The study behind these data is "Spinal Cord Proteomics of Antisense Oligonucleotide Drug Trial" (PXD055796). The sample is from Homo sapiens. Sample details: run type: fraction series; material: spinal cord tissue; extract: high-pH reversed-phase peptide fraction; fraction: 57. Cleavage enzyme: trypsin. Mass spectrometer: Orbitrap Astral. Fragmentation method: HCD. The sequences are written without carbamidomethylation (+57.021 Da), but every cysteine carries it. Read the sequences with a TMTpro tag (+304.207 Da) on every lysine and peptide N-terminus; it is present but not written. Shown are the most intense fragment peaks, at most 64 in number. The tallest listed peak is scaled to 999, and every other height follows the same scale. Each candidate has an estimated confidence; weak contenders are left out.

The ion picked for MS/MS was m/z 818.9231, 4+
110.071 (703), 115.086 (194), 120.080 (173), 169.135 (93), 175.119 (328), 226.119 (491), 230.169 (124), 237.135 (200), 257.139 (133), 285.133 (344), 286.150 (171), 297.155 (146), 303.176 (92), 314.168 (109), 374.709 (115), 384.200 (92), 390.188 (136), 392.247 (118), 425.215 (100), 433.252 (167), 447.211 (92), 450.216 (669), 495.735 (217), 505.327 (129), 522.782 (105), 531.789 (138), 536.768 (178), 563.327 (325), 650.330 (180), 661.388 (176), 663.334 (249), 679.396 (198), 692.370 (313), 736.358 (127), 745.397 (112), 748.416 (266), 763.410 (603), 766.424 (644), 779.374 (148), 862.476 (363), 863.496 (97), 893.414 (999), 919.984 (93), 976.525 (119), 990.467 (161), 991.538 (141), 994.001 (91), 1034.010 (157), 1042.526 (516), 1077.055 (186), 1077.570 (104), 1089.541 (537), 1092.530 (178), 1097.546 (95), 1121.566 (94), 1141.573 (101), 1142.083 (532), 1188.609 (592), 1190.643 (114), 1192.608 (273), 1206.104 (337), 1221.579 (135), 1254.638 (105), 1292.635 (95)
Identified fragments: y1 +R (175.12) | y2 +Q (303.18) | y4 +LF (563.33) | y5 +E (692.37) | y6 +A (763.41) | y7 +V (862.48) | b1 +S (392.25) | b2 +L (505.33) | b4 +SS (679.40) | b5 +S (766.42) | b7 +PQ (991.54) | b9 +AQ (1190.64) | b18++ (1077.06) | b19++ +E (1141.57) | b20++ +E (1206.10) | y2-NH3 (286.15) | y6-H2O (745.40) | y19-NH3++ (1097.55) | b4-H2O (661.39) | b5-H2O (748.42) | int. PQA (297.16) | int. AEL (314.17) | int. PQAQ (425.22) | Imm-F (120.08)
First choice: SLSSSPQAQPPRPAELSDEEVAELFQR [firm]
Chemical formula: C135[13C]7H227N37[15N]2O49 | Calculated monoisotopic mass: 3271.6645 Da | Precursor error: -0.4 ppm | Intensity explained: 35% | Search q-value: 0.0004 | From protein: GRIP1-associated protein 1 (GRIPAP1, Q4V328) | Precursor neutral mass: 3271.663 Da | Order not fixed by the main ion series: P6-Q7, A8-Q9, P10-D18, L24-F25